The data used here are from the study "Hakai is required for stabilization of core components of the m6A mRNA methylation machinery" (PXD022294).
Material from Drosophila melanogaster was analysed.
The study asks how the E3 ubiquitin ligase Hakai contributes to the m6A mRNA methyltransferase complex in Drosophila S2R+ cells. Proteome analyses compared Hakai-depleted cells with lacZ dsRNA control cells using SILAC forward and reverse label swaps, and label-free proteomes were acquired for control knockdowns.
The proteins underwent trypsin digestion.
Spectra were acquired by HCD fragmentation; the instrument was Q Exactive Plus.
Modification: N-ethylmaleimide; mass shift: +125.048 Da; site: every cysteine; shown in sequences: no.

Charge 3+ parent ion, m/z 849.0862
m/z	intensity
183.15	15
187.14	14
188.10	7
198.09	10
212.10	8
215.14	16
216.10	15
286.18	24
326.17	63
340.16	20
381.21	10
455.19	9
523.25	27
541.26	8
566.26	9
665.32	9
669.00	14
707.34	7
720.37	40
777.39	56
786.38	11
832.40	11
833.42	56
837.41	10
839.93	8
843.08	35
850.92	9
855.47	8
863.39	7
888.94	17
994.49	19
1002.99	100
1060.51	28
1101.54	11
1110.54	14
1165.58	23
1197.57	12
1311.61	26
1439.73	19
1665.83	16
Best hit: QSPIDPNQPEPQIMDHTTQQLK
Certainty: 90%
Modified residues: none; Formula: C108H173N31O38S; Calculated monoisotopic mass: 2544.2279 Da; Matched intensity: 76%; Backbone bonds with an ion: 7 of 21; Organism: Drosophila melanogaster; Observed mass: 2544.237 Da; Residues whose order the peaks leave open: Q1-S2, P3-I4, P6-Q8, P9-E10, P11-I13, M14-D15, H16-K22
Peaks accounted for:
183.15	15	?
187.14	14	?
188.10	7	a2
198.09	10	b2-H2O
212.10	8	int(PN)
215.14	16	?
216.10	15	b2
286.18	24	?
326.17	63	int(PID)
340.16	20	int(PNQ)
381.21	10	?
455.19	9	int(DPNQ)
523.25	27	b5-H2O
541.26	8	b5
566.26	9	int(PNQPE)
665.32	9	int(PIDPNQ)
669.00	14	?
707.34	7	?
720.37	40	y12++
777.39	56	y20+++
786.38	11	?
832.40	11	?
833.42	56	y14++
837.41	10	?
839.93	8	?
843.08	35	parent-H2O+++
850.92	9	?
855.47	8	y7
863.39	7	b8-NH3
888.94	17	y15-NH3++
994.49	19	y17-NH3++
1002.99	100	y17++
1060.51	28	y18++
1101.54	11	y9
1110.54	14	?
1165.58	23	y20++
1197.57	12	?
1311.61	26	?
1439.73	19	y12
1665.83	16	y14